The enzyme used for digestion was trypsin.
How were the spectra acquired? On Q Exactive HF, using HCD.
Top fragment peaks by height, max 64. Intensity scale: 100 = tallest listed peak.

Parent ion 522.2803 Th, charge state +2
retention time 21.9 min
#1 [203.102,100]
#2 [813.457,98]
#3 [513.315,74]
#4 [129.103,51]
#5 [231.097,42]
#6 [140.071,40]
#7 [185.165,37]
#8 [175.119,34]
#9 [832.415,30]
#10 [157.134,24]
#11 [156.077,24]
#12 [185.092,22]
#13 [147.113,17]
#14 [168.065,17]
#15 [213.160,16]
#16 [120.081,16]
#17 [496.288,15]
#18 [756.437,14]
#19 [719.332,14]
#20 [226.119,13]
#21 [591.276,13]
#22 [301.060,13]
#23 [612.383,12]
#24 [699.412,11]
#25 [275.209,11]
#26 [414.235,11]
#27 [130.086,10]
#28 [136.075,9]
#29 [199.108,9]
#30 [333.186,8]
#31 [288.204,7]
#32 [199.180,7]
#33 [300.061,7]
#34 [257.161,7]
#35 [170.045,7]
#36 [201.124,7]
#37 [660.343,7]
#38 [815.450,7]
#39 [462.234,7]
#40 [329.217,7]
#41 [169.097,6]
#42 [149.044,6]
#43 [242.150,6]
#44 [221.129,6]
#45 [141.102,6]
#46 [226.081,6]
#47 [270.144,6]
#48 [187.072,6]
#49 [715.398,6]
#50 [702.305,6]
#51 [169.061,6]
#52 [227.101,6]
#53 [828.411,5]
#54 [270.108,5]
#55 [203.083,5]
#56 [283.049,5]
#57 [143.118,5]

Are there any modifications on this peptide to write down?
No, there is none to report.

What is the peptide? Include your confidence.
- TEGGSVPQIR, 99%

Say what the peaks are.
203.102 a2, 813.457 y8, 513.315 y4, 231.097 b2, 175.119 y1, 496.288 y4-NH3, 756.437 y7, 226.119 internal PQ, 612.383 y5, 699.412 y6, 288.204 y2, 242.150 internal QI, 187.072 internal EG, 169.061 internal EG-H2O, 270.108 b3-H2O

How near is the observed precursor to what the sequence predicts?
The calculated m/z is 522.2776, so the error is +5.1 ppm.

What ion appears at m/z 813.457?
Ion y8 is the peak at m/z 813.457: the last 8 residues (GGSVPQIR), charge 1+.

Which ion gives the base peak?
mz=203.102; ion=a2; description=the first 2 residues (TE), charge 1+, minus CO

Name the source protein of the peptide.
Apoptosis-inducing factor 1, mitochondrial (Aifm1, Q9Z0X1), residues 117 to 126.